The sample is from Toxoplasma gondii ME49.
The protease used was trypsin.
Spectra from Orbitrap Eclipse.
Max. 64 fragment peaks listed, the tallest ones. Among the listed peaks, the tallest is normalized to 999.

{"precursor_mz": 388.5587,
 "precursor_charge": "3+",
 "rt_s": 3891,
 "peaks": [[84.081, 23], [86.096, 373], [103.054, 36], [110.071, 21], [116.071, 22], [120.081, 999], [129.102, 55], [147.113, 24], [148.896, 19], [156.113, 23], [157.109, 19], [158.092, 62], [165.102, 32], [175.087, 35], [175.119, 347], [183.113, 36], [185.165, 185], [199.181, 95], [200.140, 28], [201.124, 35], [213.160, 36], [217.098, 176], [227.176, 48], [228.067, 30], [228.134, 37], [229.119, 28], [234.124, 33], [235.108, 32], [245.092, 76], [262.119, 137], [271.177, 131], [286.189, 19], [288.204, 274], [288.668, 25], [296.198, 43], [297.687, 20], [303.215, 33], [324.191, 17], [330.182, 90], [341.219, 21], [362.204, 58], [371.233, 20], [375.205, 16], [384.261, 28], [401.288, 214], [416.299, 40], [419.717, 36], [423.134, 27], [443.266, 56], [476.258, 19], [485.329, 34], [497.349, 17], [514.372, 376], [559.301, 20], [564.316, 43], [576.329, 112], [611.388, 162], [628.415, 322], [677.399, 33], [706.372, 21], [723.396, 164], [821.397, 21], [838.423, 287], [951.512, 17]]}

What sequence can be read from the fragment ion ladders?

The precursor appears at m/z 388.5587 with charge 3+; its neutral mass is 1162.654 Da.

The y ions, taken from the C-terminus, build up from water plus a proton (19.018):
y1 175.119: +156.101 = R
y2 303.215: +128.096 = K
y3 416.299: +113.084 = L/I
y4 576.329: +160.030 = C(+57.02)
y5 723.396: +147.067 = F
y6 838.423: +115.027 = D
y7 951.512: +113.089 = L/I
Step from the final y ion to the whole peptide (MH+): 212.15 = a gap, perhaps L/I + V

Partial sequence: <gap 212.15>LDFC[+57.0215]LKR. Read L as L or I.

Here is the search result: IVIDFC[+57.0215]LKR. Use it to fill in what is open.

212.15: IV, 212.152 by calculation
The peptide's calculated mass is 1162.653 Da.

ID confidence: 99%
Explained peaks: 84.08 (imm K-NH3); 86.10 (imm L/I); 120.08 (imm F); 157.11 (y1-H2O); 158.09 (y1-NH3); 175.12 (y1); 185.17 (a2); 200.14 (y3-NH3^2); 201.12 (internal ID-CO); 213.16 (b2); 229.12 (internal ID); 286.19 (y2-NH3); 288.67 (y4^2); 303.22 (y2); 362.20 (y5^2); 416.30 (y3); 419.72 (y6^2); 423.13 (internal DFC[+57.0215]); 476.26 (y7^2); 559.30 (y4-NH3); 576.33 (y4); 706.37 (y5-NH3); 723.40 (y5); 821.40 (y6-NH3); 838.42 (y6); 951.51 (y7)